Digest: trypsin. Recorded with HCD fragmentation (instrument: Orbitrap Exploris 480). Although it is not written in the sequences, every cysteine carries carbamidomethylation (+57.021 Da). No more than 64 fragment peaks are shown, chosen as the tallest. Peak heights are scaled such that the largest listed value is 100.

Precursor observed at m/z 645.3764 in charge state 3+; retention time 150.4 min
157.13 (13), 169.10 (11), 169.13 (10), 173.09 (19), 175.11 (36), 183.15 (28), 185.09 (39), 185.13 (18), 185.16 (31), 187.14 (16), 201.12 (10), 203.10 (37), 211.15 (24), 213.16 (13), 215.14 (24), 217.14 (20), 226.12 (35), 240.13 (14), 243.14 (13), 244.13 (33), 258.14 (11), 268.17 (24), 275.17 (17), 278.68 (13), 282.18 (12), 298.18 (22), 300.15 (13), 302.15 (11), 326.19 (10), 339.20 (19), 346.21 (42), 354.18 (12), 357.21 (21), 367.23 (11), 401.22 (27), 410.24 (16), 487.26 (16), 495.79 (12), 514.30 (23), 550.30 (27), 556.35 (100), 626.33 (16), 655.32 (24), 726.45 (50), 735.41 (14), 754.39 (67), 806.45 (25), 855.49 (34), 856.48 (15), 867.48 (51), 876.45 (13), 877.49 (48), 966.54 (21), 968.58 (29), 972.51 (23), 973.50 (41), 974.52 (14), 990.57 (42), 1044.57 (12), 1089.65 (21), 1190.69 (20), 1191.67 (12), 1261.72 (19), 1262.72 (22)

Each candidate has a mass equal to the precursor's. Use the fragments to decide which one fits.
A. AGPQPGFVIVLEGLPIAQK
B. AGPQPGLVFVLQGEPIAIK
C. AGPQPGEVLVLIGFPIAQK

A
Tally of matched b and y ions: 13 for A, 6 for B and 6 for C.

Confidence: confident, 99%
Peak assignments:
  556.35 y5
  754.39 b8
  867.48 b9
  726.45 y7
  346.21 y3
  226.12 b3
  855.49 y8
  968.58 y9
  401.22 PGFV internal
  268.17 GLP internal
  655.32 b7
  514.30 PGFVI internal
  966.54 b10
  275.17 y2
  410.24 PIAQ internal
  626.33 PQPGFV internal
  300.15 LEG internal
  278.68 y5++
  282.18 PIA internal
  354.18 b4
  258.14 y2-NH3
  302.15 PGF internal
  326.19 a4